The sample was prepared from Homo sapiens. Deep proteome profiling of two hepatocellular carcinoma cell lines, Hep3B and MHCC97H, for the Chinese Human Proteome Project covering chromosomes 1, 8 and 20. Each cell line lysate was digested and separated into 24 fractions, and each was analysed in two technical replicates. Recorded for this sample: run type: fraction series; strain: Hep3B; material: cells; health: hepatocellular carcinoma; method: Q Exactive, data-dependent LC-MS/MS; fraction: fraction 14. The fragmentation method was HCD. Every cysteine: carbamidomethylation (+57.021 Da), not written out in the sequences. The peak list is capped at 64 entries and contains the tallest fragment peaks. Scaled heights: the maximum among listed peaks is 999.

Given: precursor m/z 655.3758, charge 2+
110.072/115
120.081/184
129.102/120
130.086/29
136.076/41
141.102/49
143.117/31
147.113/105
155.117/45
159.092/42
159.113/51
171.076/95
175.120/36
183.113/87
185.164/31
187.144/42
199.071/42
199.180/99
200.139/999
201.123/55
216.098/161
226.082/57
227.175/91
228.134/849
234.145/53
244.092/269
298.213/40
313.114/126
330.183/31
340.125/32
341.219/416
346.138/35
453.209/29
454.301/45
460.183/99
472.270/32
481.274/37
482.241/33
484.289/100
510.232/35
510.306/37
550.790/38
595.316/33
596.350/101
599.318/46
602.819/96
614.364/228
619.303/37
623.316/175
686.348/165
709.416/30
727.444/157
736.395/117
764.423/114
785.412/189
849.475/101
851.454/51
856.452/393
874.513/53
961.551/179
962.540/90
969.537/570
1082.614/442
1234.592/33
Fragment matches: 147.113 y1 +K, 234.145 y2 +S, 484.289 y4 +HI, 599.318 y5 +D, 686.348 y6 +S, 785.412 y7 +V, 856.452 y8 +A, 969.537 y9 +L, 1082.614 y10 +I, 228.134 b2 +NI, 341.219 b3 +I, 454.301 b4 +L, 129.102 y1-H2O, 130.086 y1-NH3, 200.139 a2, 183.113 internal IS-H2O, 199.180 internal II-CO, 201.123 internal IS, 227.175 internal II, 298.213 internal ILA, 340.125 internal SDH, 453.209 internal SDHI, 110.072 imm(H)
Leading candidate: NIILAVSDHISK
Assignment confidence: almost certain, 99%
Modified residues: none; Elemental formula: C58H100N16O18; Calculated monoisotopic mass: 1308.7402 Da; Cleavages seen: 9 of 11; Protein: Constitutive coactivator of peroxisome proliferator-activated receptor gamma (FAM120B, Q96EK7); Location: 262-273; Organism: Homo sapiens; Neutral mass: 1308.737 Da; Residues the ladder does not order: N1-I2, H9-I10